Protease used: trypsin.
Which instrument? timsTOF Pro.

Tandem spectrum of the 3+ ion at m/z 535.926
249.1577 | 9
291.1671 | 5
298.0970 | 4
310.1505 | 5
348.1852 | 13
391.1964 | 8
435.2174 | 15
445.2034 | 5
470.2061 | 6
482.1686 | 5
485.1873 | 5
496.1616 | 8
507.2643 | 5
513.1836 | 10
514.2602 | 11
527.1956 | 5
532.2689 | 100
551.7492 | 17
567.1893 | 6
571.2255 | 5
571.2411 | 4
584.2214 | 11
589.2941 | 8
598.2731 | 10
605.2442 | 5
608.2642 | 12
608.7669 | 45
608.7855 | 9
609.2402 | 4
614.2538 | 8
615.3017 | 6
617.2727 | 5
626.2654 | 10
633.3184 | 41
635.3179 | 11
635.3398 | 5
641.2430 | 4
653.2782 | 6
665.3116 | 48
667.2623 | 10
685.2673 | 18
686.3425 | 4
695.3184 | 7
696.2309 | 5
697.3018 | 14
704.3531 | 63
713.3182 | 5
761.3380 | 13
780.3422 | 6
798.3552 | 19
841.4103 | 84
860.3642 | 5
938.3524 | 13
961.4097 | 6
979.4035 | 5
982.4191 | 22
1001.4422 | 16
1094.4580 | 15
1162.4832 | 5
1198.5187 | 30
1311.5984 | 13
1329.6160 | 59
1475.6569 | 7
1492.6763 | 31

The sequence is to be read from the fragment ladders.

Precursor: m/z 535.926; charge: 3+; neutral mass: 1604.756 Da.

y ladder, starting at 19.018 for water plus a proton, read from the C-terminus:
y 291.1671: +272.1493 = a stretch that the mass alone does not identify
y 348.1852: +57.0181 = G
y 435.2174: +87.0322 = S
y 532.2689: +97.0515 = P
y 633.3184: +101.0495 = T
y 704.3531: +71.0347 = A
y 841.4103: +137.0572 = H
y 1001.4422: +160.0319 = C(+57.02)
y 1329.6160: +328.1738 = a stretch that the mass alone does not identify
y 1492.6763: +163.0603 = Y
Intact peptide (MH+) less the final y ion: 113.09 = L/I

These steps get as far as LY<gap 328.1738>C[Carbamidomethyl]HATPSG<gap 272.1493>, leaving the gaps open. I and L are not distinguished.

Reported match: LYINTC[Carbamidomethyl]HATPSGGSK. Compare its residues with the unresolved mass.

INT accounts for the 328.1738 gap (calc. 328.175).
GSK accounts for the 272.1493 gap (calc. 272.148).
Total: 1604.762 Da calculated, 1604.756 Da from the precursor.

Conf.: 0.99
Fragment ions:
249.1577 → a_2
291.1671 → y_3
298.0970 → internal C[Carbamidomethyl]H
310.1505 → internal HAT
348.1852 → y_4
391.1964 → internal YIN
435.2174 → y_5
513.1836 → internal NTC[Carbamidomethyl]H
514.2602 → y_6-H2O
532.2689 → y_6
551.7492 → y_11++
608.7669 → y_12++
615.3017 → y_7-H2O
633.3184 → y_7
665.3116 → y_13++
686.3425 → y_8-H2O
704.3531 → y_8
841.4103 → y_9
1001.4422 → y_10
1198.5187 → y_12-H2O
1311.5984 → y_13-H2O
1329.6160 → y_13
1475.6569 → y_14-NH3
1492.6763 → y_14